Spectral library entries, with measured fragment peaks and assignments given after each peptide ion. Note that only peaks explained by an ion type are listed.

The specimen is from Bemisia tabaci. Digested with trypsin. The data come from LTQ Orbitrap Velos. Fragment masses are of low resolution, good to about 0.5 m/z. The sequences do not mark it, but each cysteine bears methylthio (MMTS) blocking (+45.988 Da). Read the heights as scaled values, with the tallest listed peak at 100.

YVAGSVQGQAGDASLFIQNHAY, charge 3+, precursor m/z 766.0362
504.2 19 y4
603.0 27 b13(2+)
614.3 13 y5-H2O
632.3 40 y5
633.3 14 y5 iso1
637.5 50 b14-H2O(2+)
646.4 20 b14(2+)
694.0 70 b15-H2O(2+)
705.4 29 b7
706.3 15 b7 iso1
744.3 25 b8-H2O
745.4 86 y6
746.2 31 y6 iso1
776.5 40 b16(2+)
796.5 16 y15(2+)
832.9 53 b17(2+)
860.5 13 y16(2+)
875.4 13 y7-NH3
892.4 100 y7
893.4 25 y7 iso1
897.2 13 b18(2+)
1005.4 17 y8
1017.5 18 y20(2+)
1022.6 37 b20(2+)
1058.1 92 b21(2+)
Reliability: 99%

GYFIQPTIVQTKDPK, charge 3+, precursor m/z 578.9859
193.1 4 a2
221.1 4 b2
244.2 7 y2
368.4 9 b3
369.4 2 b3 iso1
453.4 3 a4
481.4 5 b4
482.3 1 b4 iso1
505.8 19 y13(3+)
555.0 3 y10-H2O(2+)
564.0 16 y10(2+)
609.2 4 b5
628.0 26 y11(2+)
684.6 50 y12(2+)
706.5 3 b6
746.6 22 b13(2+)
758.1 100 y13(2+)
Reliability: 99%

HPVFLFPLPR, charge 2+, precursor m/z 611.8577
235.2 3 b2
482.3 3 y4
543.5 7 y9(2+)
594.1 7 b5
603.0 100 parent-H2O(2+)
742.5 2 y6
889.4 4 y7
890.5 1 y7 iso1
988.5 6 y8
989.5 2 y8 iso1
Reliability: 99%

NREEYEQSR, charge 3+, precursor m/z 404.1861
175.1 20 y1
260.3 18 y4(2+)
262.3 36 y2
342.0 44 y5(2+)
347.0 53 b5(2+)
411.3 15 b6(2+)
475.3 38 b7(2+)
501.2 28 y4-H2O or a4
519.1 76 y4 or b8(2+)
529.2 100 b4
530.2 17 b4 iso1
664.3 11 y5-H2O or a5
682.3 8 y5
692.2 29 b5
693.3 14 b5 iso1
Reliability: 99%